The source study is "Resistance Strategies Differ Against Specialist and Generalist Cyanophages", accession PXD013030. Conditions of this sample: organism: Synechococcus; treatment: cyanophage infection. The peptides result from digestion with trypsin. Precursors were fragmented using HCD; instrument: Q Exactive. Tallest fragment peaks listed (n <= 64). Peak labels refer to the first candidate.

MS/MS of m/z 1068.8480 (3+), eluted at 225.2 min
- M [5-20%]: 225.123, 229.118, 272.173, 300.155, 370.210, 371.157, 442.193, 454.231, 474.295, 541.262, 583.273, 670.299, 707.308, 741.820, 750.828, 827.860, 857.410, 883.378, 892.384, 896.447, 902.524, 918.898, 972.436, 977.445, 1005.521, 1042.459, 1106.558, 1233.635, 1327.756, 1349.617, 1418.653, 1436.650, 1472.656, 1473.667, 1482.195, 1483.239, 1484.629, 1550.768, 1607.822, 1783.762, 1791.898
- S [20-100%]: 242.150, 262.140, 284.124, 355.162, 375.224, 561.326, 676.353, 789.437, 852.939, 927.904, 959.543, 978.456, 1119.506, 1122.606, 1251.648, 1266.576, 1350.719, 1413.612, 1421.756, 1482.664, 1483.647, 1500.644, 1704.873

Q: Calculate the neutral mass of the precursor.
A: Mass (neutral) 3203.522 Da, computed as (m/z − 1.00728) × 3.

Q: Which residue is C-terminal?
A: Lysine, i.e. K.

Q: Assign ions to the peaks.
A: 262.140: y2 +DK | 375.224: y3 +I | 474.295: y4 +V | 561.326: y5 +S | 676.353: y6 +D | 789.437: y7 +I | 902.524: y8 +L | 959.543: y9 +G | 1122.606: y10 +Y | 1251.648: y11 +E | 1350.719: y12 +V | 1421.756: y13 +A | 1607.822: y15 +GE | 1704.873: y16 +P | 852.939: y16++ | 1791.898: y17 +S | 1482.195: y26++ | 242.150: b2 +IQ | 370.210: b3 +Q | 857.410: b7 | 972.436: b8 +D | 1119.506: b9 +F | 1266.576: b10 +F | 1413.612: b11 +M(+15.99) | 707.308: b11++ | 1500.644: b12 +S | 750.828: b12++ | 827.860: b14++ +PG | 1783.762: b15 +E | 892.384: b15++ | 927.904: b16++ +A | 977.445: b17++ +V | 1233.635: y11-H2O | 1473.667: y26-NH3++ | 225.123: b2-NH3 | 1349.617: b11-CH4SO | 1436.650: b12-CH4SO | 741.820: b12-H2O++ | 883.378: b15-H2O++ | 918.898: b16-H2O++ | 1472.656: a12 | 229.118: internal VE | 284.124: internal PGE | 300.155: internal EAV | 355.162: internal PGEA | 371.157: internal SPGE | 454.231: internal PGEAV | 583.273: internal PGEAVE

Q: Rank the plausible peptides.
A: IQQDTDRDFFM(+15.99)SPGEAVEYGLIDSVIDK
How sure: 90%

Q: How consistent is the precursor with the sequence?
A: Calc. m/z 1068.8396, error +7.9 ppm.

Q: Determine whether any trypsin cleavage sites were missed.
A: 1 altogether: after R7.